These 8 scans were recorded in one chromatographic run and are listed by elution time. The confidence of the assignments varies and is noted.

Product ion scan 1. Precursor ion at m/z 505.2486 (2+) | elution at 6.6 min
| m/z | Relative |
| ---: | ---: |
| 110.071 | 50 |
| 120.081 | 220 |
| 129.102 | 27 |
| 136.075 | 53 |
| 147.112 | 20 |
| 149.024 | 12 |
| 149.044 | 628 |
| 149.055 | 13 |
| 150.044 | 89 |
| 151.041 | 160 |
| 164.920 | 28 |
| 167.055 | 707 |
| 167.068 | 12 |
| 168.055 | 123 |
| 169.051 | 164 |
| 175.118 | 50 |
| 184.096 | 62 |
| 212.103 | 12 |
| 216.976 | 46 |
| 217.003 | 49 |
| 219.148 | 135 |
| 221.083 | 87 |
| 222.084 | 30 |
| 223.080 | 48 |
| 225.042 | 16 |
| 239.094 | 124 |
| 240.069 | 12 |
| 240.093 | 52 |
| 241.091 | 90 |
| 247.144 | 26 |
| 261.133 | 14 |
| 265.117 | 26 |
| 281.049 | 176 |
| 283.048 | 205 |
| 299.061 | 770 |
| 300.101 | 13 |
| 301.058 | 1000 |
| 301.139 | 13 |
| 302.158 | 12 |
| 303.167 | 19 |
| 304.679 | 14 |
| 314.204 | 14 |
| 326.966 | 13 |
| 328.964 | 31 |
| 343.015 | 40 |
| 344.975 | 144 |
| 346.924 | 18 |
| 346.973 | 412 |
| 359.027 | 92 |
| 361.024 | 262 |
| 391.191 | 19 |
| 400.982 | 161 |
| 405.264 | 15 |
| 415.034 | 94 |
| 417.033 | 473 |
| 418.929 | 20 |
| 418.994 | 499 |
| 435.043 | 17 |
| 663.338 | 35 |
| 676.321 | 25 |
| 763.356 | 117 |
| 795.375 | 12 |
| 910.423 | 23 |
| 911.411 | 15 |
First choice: VFSGK(succ)SER
How sure: 90%
Alternatives: none close
PTMs: succinylation on K5
Formula: C43H68N12O16
Intensity explained: 7%
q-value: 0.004
Peak annotations:
- 120.081: F immonium
- 175.118: y(1)
- 219.148: a(2)
- 247.144: b(2)
- 676.321: y(5)
- 763.356: y(6)
- 910.423: y(7)

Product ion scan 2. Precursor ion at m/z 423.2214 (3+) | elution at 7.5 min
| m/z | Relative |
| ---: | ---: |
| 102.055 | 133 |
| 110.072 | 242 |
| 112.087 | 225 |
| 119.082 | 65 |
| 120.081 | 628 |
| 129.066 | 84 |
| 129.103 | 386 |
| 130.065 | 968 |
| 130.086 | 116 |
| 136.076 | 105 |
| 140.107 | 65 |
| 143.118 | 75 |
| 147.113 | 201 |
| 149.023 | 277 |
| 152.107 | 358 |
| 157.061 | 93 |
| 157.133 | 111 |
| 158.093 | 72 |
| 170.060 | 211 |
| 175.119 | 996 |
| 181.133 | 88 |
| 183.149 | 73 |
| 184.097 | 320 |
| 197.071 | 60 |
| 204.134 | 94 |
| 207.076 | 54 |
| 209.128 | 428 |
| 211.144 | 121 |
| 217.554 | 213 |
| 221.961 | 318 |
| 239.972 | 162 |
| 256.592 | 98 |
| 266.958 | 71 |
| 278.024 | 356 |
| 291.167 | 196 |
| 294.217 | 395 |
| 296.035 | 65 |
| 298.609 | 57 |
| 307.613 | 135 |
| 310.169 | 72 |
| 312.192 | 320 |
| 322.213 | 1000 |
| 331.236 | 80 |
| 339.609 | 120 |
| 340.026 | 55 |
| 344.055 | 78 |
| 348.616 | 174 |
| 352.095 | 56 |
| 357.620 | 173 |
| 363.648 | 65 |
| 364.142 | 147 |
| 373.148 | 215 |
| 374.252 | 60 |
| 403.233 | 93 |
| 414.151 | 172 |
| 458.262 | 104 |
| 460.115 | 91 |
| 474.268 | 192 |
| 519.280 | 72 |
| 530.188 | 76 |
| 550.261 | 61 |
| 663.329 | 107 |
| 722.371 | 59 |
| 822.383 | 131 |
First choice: KIESFGSK(succ)SGK
How sure: 90%
Alternatives: none close
PTMs: succinylation on K8
Formula: C55H90N14O20
Intensity explained: 16%
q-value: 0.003
Peak annotations:
- 102.055: E immonium
- 120.081: F immonium
- 129.103: y(1)-H2O
- 130.086: y(1)-NH3
- 147.113: y(1)
- 204.134: y(2)
- 291.167: y(3)
- 458.262: b(4)
- 519.280: y(4)
- 663.329: y(6)

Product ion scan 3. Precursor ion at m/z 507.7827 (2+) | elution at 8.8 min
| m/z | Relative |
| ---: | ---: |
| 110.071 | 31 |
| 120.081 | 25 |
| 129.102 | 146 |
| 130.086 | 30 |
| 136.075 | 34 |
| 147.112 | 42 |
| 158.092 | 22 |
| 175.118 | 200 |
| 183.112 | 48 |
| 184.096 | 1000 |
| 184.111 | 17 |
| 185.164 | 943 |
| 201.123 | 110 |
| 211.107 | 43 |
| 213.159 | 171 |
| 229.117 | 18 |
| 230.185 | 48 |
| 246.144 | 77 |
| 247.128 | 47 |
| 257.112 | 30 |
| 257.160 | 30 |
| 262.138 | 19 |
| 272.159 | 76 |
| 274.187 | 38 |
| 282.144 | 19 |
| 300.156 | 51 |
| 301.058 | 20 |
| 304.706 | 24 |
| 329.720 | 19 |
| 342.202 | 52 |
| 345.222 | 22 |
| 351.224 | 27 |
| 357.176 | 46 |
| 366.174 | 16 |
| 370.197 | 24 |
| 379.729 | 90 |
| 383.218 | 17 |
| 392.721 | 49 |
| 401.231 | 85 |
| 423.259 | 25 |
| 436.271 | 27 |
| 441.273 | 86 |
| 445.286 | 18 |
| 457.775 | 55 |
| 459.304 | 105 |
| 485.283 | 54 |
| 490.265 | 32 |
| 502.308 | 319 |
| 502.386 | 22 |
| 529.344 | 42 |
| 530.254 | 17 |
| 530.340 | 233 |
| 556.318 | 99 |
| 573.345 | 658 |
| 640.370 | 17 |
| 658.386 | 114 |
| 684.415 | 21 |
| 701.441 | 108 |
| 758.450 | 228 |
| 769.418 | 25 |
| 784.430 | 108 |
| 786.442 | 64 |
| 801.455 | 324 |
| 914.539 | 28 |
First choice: K(succ)QEALVAR
How sure: 60%
Alternatives: K(succ)QEALAVR - 30%
These differ by one swap of neighbours.
Peak annotations (best match):
- 158.092: y(1)-NH3
- 175.118: y(1)
- 201.123: a(1)
- 345.222: y(3)
- 357.176: b(2)
- 529.344: y(5)
- 640.370: y(6)-H2O
- 658.386: y(6)
- 786.442: y(7)

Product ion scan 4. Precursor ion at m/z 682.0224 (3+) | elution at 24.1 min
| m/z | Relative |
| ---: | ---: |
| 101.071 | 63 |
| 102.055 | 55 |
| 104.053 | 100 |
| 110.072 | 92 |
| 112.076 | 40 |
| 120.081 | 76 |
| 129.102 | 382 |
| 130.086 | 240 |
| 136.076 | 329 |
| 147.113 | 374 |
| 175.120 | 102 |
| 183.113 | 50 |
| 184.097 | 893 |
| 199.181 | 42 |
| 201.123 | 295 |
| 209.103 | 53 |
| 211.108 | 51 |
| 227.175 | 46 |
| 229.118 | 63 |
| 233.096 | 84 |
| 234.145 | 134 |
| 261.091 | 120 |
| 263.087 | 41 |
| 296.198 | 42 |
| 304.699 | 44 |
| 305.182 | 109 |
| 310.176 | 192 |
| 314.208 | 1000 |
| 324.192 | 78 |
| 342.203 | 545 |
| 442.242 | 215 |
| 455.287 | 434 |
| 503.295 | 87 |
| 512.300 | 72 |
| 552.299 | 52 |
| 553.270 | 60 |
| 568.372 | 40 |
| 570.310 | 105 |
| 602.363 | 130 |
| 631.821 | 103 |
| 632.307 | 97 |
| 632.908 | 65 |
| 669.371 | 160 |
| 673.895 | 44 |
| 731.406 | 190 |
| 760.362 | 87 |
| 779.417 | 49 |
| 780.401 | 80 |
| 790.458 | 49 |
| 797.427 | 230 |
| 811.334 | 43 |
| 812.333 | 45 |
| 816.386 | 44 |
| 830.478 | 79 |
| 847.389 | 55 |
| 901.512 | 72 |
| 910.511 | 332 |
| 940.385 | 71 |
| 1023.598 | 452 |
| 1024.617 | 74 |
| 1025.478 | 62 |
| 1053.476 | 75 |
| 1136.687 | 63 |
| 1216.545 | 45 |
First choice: TKK(succ)EIDQEAAVEVSQLR
How sure: 50%
Alternatives: TK(succ)KEIDQEAAVEVSQLR - 40%
The fragments leave the site open.
Peak annotations (best match):
- 101.071: Q immonium
- 102.055: E immonium
- 175.120: y(1)
- 503.295: y(4)
- 602.363: y(5)
- 731.406: y(6)
- 830.478: y(7)
- 901.512: y(8)

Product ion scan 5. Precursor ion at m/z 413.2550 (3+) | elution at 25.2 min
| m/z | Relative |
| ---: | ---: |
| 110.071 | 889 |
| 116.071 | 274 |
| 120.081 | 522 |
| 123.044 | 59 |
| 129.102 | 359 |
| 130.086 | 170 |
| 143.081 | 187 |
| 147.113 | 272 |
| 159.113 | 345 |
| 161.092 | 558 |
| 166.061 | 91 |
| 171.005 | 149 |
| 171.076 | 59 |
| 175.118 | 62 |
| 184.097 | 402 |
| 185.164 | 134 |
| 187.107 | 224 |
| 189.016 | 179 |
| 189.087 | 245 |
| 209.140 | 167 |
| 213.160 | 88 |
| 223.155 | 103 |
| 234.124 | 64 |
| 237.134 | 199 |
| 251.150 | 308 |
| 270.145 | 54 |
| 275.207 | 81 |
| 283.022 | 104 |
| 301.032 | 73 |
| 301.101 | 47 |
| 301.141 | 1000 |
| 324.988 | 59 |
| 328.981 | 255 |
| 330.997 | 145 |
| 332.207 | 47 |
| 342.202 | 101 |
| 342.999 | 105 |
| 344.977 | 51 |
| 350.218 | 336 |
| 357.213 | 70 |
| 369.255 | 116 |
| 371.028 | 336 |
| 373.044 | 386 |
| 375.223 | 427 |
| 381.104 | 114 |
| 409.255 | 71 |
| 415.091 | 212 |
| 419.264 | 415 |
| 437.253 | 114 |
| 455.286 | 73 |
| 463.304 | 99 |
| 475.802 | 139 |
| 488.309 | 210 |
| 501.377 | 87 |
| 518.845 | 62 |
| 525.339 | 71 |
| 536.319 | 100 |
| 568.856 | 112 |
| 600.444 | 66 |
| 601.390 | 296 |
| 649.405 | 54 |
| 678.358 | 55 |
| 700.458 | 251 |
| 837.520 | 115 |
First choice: TSVLHVLIK(succ)K
How sure: 99%
Alternatives: none close
PTMs: succinylation on K9
Formula: C57H100N14O16
Intensity explained: 42%
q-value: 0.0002
Peak annotations:
- 110.071: H immonium
- 129.102: y(1)-H2O
- 130.086: y(1)-NH3
- 147.113: y(1)
- 161.092: a(2)
- 171.076: b(2)-H2O
- 189.087: b(2)
- 270.145: b(3)-H2O
- 350.218: VLH internal
- 357.213: y(2)-H2O
- 375.223: y(2)
- 419.264: y(6) 2+
- 437.253: SVLH internal
- 455.286: LIK(succ) internal
- 463.304: LHVL internal
- 475.802: y(7) 2+
- 488.309: y(3)
- 525.339: y(8) 2+
- 568.856: y(9) 2+
- 601.390: y(4)
- 700.458: y(5)
- 837.520: y(6)

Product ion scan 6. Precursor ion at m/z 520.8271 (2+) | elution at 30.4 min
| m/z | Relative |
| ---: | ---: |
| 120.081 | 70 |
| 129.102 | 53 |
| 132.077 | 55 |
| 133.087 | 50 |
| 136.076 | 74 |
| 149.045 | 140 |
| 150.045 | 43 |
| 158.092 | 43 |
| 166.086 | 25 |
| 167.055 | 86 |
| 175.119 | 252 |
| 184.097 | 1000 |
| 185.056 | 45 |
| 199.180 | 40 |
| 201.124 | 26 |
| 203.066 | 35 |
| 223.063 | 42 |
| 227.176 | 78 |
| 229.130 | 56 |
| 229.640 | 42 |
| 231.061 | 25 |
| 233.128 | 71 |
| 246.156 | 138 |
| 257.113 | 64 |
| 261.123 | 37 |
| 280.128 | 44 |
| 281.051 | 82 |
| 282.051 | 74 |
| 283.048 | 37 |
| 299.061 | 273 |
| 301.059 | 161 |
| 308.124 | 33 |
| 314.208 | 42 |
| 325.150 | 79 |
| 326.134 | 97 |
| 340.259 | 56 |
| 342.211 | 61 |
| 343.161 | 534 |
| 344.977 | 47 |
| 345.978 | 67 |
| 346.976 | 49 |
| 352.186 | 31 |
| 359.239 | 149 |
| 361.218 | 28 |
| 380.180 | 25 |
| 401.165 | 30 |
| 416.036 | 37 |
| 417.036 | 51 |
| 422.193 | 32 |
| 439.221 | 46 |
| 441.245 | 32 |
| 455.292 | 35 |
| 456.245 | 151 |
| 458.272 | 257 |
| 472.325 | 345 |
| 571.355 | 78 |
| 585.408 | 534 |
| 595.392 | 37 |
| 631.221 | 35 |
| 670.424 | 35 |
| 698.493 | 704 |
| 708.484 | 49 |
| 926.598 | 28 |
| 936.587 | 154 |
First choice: NK(succ)LILIAR
How sure: 99%
Alternatives: none close
PTMs: succinylation on K2
Formula: C47H85N13O13
Intensity explained: 47%
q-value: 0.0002
Peak annotations:
- 158.092: y(1)-NH3
- 175.119: y(1)
- 199.180: LI-CO internal
- 227.176: LI internal
- 229.130: y(2)-NH3
- 246.156: y(2)
- 325.150: b(2)-H2O
- 326.134: b(2)-NH3
- 340.259: LIL internal
- 342.211: y(3)-NH3
- 343.161: b(2)
- 359.239: y(3)
- 439.221: b(3)-NH3
- 456.245: b(3)
- 472.325: y(4)
- 585.408: y(5)
- 698.493: y(6)
- 926.598: y(7)

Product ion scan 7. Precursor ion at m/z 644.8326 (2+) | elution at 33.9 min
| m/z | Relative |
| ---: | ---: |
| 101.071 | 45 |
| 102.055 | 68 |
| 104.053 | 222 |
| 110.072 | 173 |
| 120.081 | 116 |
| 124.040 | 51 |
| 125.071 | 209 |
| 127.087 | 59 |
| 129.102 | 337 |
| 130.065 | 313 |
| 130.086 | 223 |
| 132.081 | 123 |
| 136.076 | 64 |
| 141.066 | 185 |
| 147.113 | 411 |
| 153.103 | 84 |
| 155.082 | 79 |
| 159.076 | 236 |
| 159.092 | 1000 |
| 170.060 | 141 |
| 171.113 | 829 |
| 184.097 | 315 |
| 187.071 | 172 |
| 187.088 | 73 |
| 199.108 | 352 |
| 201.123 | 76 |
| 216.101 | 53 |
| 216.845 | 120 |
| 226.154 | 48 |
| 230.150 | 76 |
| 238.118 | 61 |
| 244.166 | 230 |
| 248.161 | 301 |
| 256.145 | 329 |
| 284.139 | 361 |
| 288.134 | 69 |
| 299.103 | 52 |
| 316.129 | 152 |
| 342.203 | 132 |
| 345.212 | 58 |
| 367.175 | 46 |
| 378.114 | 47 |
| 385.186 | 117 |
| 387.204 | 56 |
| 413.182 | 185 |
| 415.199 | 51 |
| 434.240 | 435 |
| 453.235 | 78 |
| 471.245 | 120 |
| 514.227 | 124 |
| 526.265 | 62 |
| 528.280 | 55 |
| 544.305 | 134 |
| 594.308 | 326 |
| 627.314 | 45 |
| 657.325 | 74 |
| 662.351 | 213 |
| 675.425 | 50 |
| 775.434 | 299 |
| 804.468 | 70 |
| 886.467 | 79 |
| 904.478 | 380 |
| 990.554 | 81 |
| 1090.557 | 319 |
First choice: TPWELK(succ)WTK
How sure: 99%
Alternatives: none close
PTMs: succinylation on K6
Formula: C62H89N13O17
Intensity explained: 67%
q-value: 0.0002
Peak annotations:
- 102.055: E immonium
- 129.102: y(1)-H2O
- 130.086: y(1)-NH3
- 147.113: y(1)
- 159.092: W immonium
- 171.113: a(2)
- 199.108: b(2)
- 230.150: y(2)-H2O
- 248.161: y(2)
- 256.145: PW-CO internal
- 284.139: PW internal
- 288.134: WT internal
- 316.129: WE internal
- 342.203: LK(succ) internal
- 367.175: b(3)-H2O
- 385.186: b(3)
- 387.204: K(succ)W-CO internal
- 413.182: PWE internal
- 415.199: K(succ)W internal
- 434.240: y(3)
- 453.235: ELK(succ)-H2O internal
- 471.245: ELK(succ) internal
- 514.227: b(4)
- 526.265: PWEL internal
- 528.280: LK(succ)W internal
- 594.308: y(8) 2+
- 627.314: b(5)
- 657.325: WELK(succ) internal
- 662.351: y(4)
- 775.434: y(5)
- 886.467: y(6)-H2O
- 904.478: y(6)
- 1090.557: y(7)

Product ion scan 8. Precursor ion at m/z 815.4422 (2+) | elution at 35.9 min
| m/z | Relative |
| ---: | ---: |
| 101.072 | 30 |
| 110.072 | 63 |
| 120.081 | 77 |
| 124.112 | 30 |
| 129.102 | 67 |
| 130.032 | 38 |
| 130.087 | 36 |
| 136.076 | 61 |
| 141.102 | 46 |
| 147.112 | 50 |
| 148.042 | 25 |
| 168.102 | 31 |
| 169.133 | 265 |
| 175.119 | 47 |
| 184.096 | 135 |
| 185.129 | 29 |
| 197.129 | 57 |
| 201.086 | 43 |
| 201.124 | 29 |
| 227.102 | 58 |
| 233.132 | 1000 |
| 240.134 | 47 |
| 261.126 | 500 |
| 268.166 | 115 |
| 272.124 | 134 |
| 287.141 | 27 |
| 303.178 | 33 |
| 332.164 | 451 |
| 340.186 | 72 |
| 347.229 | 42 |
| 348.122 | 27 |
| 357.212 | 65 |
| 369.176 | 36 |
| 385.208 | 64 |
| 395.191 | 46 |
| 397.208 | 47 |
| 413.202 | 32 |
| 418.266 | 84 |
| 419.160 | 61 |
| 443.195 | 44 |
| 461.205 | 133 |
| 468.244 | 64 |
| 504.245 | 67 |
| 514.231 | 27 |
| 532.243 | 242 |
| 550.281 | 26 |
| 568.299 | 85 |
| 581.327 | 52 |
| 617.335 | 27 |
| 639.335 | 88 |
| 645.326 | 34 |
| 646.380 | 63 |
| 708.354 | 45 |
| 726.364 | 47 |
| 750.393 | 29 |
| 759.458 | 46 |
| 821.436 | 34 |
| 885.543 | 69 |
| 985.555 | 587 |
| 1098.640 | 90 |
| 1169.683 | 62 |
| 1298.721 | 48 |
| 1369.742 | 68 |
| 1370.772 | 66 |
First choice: M(ox)IAEAIPELK(succ)ASIK
How sure: 99%
Alternatives: none close
PTMs: oxidation on M1 and succinylation on K10
Formula: C72H124N16O24S
Intensity explained: 76%
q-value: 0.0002
Peak annotations:
- 129.102: y(1)-H2O
- 130.087: y(1)-NH3
- 147.112: y(1)
- 185.129: IA internal
- 197.129: b(2)-CH4SO
- 201.086: AE internal
- 201.124: SI internal
- 227.102: PE internal
- 233.132: a(2)
- 261.126: b(2)
- 268.166: b(3)-CH4SO
- 272.124: AEA internal
- 332.164: b(3)
- 340.186: IPE internal
- 347.229: y(3)
- 385.208: IAEA internal
- 397.208: b(4)-CH4SO
- 418.266: y(4)
- 443.195: b(4)-H2O
- 461.205: b(4)
- 468.244: b(5)-CH4SO
- 504.245: a(5)
- 514.231: b(5)-H2O
- 532.243: b(5)
- 568.299: PELK(succ) internal
- 581.327: b(6)-CH4SO
- 617.335: a(6)
- 639.335: PELK(succ)A internal
- 645.326: b(6)
- 646.380: y(5)
- 726.364: PELK(succ)AS internal
- 759.458: y(6)
- 985.555: y(8)
- 1098.640: y(9)
- 1169.683: y(10)
- 1298.721: y(11)
- 1369.742: y(12)

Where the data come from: The biological material was derived from Mus musculus. Brain tissue lysed in urea buffer with nicotinamide and trichostatin A, trypsin-digested, succinyllysine peptides enriched with antibody beads, C18 ZipTip desalting; EASY-nLC 1200 reverse-phase gradient, Q Exactive HF(-X) data-dependent HCD, label-free quantification. The sample: strain: C57BL/6; material: brain tissue; treatment: sham (saline injection); time: 3 days after surgery; extract: succinyllysine-enriched peptides. Digestion of the proteins employed trypsin. Mass spectrometer Q Exactive HF, fragmentation HCD.